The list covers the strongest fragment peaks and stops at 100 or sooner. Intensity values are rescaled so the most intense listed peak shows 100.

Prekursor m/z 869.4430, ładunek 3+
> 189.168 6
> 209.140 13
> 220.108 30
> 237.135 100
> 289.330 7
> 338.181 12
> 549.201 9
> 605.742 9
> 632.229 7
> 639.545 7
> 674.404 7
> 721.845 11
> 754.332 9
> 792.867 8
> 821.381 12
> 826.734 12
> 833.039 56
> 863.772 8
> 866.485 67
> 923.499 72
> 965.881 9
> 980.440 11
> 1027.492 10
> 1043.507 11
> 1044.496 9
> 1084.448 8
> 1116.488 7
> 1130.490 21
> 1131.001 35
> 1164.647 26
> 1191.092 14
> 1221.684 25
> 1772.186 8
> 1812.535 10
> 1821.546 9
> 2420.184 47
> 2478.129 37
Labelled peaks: 866.49 -> y8 | 1164.65 -> y11 +AQV | 1191.09 -> y20²⁺ | 721.85 -> b11²⁺ | 821.38 -> b13²⁺ +AQ | 863.77 -> p-NH3³⁺
First choice: KPVDEYKDC(cam)H(cam)LAQVPSHTVVAR
Assignment confidence: 15%
Competing matches: KPVDEYK(cam)DC(cam)HLAQVPSHTVVAR (10%); KPVDE(cam)YKDC(cam)HLAQVPSHTVVAR (5%)
Too few site-determining ions to place the modification firmly.

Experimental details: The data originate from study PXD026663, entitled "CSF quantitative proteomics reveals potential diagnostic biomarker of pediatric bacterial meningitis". The sample material stems from Homo sapiens. Sample details: material: cerebrospinal fluid. The protease here was trypsin. Analysis was carried out on Q Exactive. Note that fragments of known charge are reported as if singly charged.